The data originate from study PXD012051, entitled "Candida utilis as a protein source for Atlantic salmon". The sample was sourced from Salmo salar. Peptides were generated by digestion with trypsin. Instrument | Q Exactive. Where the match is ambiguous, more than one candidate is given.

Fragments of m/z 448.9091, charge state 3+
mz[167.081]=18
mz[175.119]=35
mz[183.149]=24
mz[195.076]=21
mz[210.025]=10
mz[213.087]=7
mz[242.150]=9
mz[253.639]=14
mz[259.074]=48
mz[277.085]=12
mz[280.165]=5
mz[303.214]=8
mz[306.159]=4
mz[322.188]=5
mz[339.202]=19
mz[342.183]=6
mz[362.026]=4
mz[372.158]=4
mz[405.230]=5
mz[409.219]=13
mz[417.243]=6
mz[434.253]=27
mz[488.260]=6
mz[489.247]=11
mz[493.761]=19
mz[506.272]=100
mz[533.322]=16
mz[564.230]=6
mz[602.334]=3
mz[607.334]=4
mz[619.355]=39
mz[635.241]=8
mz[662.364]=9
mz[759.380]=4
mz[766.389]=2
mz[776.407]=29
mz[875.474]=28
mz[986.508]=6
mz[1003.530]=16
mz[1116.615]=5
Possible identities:
1) MPLQVNEVMKR (prob. 99%)
Modifications: none; Elemental formula: C57H101N17O16S2; Monoisotopic mass: 1343.7054 Da; Explained intensity: 38%; Measured neutral mass: 1343.705 Da
Annotation: 175.119 = y1+, 303.214 = y2+, 339.202 = PLQ internal, 342.183 = b3+, 405.230 = y10+++, 434.253 = y3+, 493.761 = y8-NH3++, 533.322 = y4+, 607.334 = y10++, 662.364 = y5+, 759.380 = y6-NH3+, 776.407 = y6+, 875.474 = y7+, 986.508 = y8-NH3+, 1003.530 = y8+, 1116.615 = y9+
Likely interfering peptide: EM[Oxidation]LPSFR (2+), giving 277.085 = b2+, 322.188 = y2+, 409.219 = y3+, 506.272 = y4+, 619.355 = y5+, 766.389 = y6+